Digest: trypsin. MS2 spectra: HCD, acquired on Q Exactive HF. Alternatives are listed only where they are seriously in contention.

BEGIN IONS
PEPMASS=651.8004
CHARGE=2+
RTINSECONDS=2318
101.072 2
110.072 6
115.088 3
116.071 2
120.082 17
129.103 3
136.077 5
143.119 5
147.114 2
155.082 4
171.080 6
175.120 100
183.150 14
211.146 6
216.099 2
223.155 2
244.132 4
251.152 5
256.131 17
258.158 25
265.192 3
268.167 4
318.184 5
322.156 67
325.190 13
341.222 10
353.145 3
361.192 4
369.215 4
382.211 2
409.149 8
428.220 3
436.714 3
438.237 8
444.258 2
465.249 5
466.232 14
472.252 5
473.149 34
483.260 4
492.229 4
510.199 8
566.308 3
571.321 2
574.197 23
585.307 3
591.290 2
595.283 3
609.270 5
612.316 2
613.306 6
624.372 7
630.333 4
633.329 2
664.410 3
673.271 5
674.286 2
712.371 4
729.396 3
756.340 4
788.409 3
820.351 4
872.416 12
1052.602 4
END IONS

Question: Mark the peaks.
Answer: 175.120 y1 +R, 322.156 y2 +M[Oxidation], 473.149 y3 +C[Trioxidation], 574.197 y4 +T, 673.271 y5 +V, 256.131 b3 +TGP, 369.215 b4 +L, 483.260 b5 +N, 630.333 b6 +F, 729.396 b7 +V, 258.158 y2-CH4SO, 409.149 y3-CH4SO, 510.199 y4-CH4SO, 609.270 y5-CH4SO, 756.340 y6-CH4SO, 465.249 b5-H2O, 466.232 b5-NH3, 612.316 b6-H2O, 613.306 b6-NH3, 712.371 b7-NH3, 341.222 a4, 155.082 internal GP, 183.150 internal PL-CO, 211.146 internal PL, 268.167 internal GPL, 325.190 internal PLN, 361.192 internal NFV, 382.211 internal GPLN, 120.082 immonium F

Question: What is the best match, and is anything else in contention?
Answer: TGPLNFVTC[Trioxidation]M[Oxidation]R
Match probability: 0.90

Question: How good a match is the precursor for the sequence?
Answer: Referenced to the computed m/z of 651.7945, the error is +9.1 ppm.

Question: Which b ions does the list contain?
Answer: b3, b4, b5, b6 and b7.